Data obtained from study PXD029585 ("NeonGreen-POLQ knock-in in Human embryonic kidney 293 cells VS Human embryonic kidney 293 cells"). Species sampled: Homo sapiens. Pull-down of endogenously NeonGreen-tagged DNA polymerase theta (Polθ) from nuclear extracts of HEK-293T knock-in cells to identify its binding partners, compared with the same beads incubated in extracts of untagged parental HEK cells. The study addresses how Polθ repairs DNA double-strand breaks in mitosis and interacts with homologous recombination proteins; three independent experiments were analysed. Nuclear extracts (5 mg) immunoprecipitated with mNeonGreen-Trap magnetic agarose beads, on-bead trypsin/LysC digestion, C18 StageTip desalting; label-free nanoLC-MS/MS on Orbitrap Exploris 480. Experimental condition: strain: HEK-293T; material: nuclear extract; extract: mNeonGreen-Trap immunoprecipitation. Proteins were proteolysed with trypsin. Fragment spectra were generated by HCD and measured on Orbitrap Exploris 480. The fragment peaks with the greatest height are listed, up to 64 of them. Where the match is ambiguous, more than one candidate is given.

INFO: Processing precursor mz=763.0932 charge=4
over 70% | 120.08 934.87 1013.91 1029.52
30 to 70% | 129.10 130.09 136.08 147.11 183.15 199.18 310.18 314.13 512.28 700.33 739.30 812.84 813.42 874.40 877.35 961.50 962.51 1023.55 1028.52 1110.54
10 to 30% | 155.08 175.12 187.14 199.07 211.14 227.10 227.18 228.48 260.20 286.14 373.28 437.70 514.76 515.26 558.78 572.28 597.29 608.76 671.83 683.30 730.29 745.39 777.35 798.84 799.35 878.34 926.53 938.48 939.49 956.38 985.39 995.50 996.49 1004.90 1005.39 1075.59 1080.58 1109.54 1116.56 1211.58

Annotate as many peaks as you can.
y1 +K	147.11
y2 +Y	310.18
y4 +FD	572.28
y5 +Q	700.33
y6 +L	813.42
y8 +PL	1023.55
y8++	512.28
y9 +G	1080.58
b3 +DGL	286.14
b11++	608.76
b14++ +CGT	739.30
b15++ +F	812.84
b16++ +E	877.35
b17++ +D	934.87
b18++ +T	985.39
b19++ +G	1013.91
y1-H2O	129.10
y1-NH3	130.09
y5-NH3	683.30
b14-H2O++	730.29
b19-H2O++	1004.90
b19-NH3++	1005.39
GP internal	155.08
PL-CO internal	183.15
LL-CO internal	199.18
PL internal	211.14
LL internal	227.18
F immonium	120.08
Y immonium	136.08

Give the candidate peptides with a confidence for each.
DGLSDERGRDDCGTFEDTGPLLQFDYK 99%